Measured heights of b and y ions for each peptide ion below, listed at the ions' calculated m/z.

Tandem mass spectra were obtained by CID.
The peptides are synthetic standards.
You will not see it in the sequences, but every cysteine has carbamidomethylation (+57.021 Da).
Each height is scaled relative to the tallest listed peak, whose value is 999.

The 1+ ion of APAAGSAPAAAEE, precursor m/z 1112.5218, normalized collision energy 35
311.171 | 12 <b4> / 348.140 | 5 <y3> /
368.193 | 14 <b5> / 419.177 | 29 <y4> /
455.225 | 57 <b6> / 490.214 | 34 <y5> /
526.262 | 191 <b7> / 587.267 | 999 <y6> /
623.315 | 33 <b8> / 658.304 | 178 <y7> /
694.352 | 125 <b9> / 745.336 | 27 <y8> /
765.389 | 275 <b10> / 802.358 | 97 <y9> /
836.426 | 280 <b11> / 873.395 | 145 <y10> /
944.432 | 71 <y11> / 965.469 | 433 <b12> /
1041.485 | 60 <y12>

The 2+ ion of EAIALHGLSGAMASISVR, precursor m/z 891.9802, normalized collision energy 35
274.187 | 17 <y2> / 314.171 | 17 <b3> /
361.219 | 32 <y3> / 385.208 | 97 <b4> /
446.239 | 6 <y9++> / 474.303 | 72 <y4> /
475.259 | 37 <b10++> / 498.292 | 44 <b5> /
561.336 | 113 <y5> / 574.808 | 5 <y12++> /
632.373 | 116 <y6> / 635.351 | 249 <b6> /
643.338 | 463 <y13++> / 655.332 | 59 <b14++> /
692.373 | 141 <b7> / 711.874 | 46 <b15++> /
735.398 | 213 <y15++> / 755.390 | 45 <b16++> /
763.413 | 441 <y7> / 791.940 | 138 <y16++> /
804.924 | 61 <b17++> / 805.457 | 393 <b8> /
827.459 | 104 <y17++> / 834.450 | 113 <y8> /
978.504 | 517 <y10> / 1020.547 | 217 <b11> /
1091.588 | 156 <y11> / 1148.609 | 999 <y12> /
1151.588 | 179 <b12> / 1222.625 | 73 <b13> /
1285.668 | 395 <y13> / 1309.657 | 79 <b14> /
1398.752 | 77 <y14> / 1422.741 | 30 <b15> /
1469.789 | 54 <y15> / 1509.773 | 17 <b16> /
1582.873 | 3 <y16> / 1608.841 | 18 <b17>

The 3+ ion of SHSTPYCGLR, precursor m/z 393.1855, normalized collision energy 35
113.053 | 1 <b2++> / 144.605 | 1 <y2++> /
173.116 | 4 <y3++> / 175.119 | 29 <y1> /
207.093 | 7 <b4++> / 225.098 | 17 <b2> /
253.131 | 387 <y4++> / 255.619 | 59 <b5++> /
288.203 | 46 <y2> / 312.130 | 8 <b3> /
334.663 | 12 <y5++> / 337.151 | 607 <b6++> /
345.224 | 997 <y3> / 383.189 | 205 <y6++> /
413.178 | 77 <b4> / 417.166 | 790 <b7++> /
433.713 | 10 <y7++> / 445.677 | 38 <b8++> /
477.229 | 16 <y8++> / 502.219 | 35 <b9++> /
505.255 | 999 <y4> / 510.231 | 220 <b5> /
668.318 | 27 <y5> / 673.294 | 176 <b6> /
765.371 | 2 <y6> / 833.325 | 1 <b7> /
890.346 | 3 <b8>